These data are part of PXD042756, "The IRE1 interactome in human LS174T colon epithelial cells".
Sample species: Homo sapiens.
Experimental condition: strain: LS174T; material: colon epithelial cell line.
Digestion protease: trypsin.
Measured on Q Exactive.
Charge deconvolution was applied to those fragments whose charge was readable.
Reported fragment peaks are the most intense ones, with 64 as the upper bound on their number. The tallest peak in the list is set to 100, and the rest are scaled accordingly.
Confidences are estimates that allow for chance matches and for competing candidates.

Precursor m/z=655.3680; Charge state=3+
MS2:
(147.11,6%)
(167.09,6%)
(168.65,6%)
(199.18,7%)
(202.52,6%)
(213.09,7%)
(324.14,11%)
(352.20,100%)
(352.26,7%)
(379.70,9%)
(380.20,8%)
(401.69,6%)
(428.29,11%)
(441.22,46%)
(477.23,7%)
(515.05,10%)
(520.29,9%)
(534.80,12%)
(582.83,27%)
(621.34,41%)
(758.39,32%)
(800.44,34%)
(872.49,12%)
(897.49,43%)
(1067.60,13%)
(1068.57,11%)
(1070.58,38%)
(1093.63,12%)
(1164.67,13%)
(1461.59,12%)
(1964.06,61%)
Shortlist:
1. LIGHHELPPVLHTTMLR (highly likely, 90%)
Modifications: none; Intensity explained: 51%; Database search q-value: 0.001; Protein's organism: Homo sapiens; Residues the ladder does not order: L1-L7, P9-L11, T14-R17
Fragment ions:
- 199.18: a2
- 352.20: internal LHT
- 379.70: y6^2
- 520.29: y4
- 582.83: y10^2
- 621.34: y5
- 758.39: y6
- 800.44: b7
- 897.49: b8
- 1067.60: y9